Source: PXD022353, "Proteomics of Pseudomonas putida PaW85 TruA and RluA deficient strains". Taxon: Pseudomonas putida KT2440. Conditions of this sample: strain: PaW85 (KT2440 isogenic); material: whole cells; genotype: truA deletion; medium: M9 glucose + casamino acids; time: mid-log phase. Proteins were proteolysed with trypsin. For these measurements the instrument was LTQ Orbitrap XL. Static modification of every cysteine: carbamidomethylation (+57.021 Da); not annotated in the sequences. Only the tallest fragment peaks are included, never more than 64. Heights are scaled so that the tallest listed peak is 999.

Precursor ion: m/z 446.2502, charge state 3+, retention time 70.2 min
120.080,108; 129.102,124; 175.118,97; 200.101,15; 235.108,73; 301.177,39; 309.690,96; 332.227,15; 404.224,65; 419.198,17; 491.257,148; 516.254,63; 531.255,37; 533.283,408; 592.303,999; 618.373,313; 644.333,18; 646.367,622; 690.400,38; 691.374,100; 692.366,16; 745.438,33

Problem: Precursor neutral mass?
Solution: Mass (neutral) 1335.729 Da, computed as (m/z − 1.00728) × 3.

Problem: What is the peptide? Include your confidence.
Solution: VRYNLVTSQTR
Probability: 99%
Other contenders: none close

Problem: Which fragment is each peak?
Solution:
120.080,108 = b2-NH3++; 129.102,124 = ?; 175.118,97 = y1; 200.101,15 = ?; 235.108,73 = ?; 301.177,39 = ?; 309.690,96 = ?; 332.227,15 = ?; 404.224,65 = y3; 419.198,17 = ?; 491.257,148 = y4; 516.254,63 = b4-NH3; 531.255,37 = ?; 533.283,408 = b4; 592.303,999 = y5; 618.373,313 = a5; 644.333,18 = ?; 646.367,622 = b5; 690.400,38 = ?; 691.374,100 = y6; 692.366,16 = ?; 745.438,33 = b6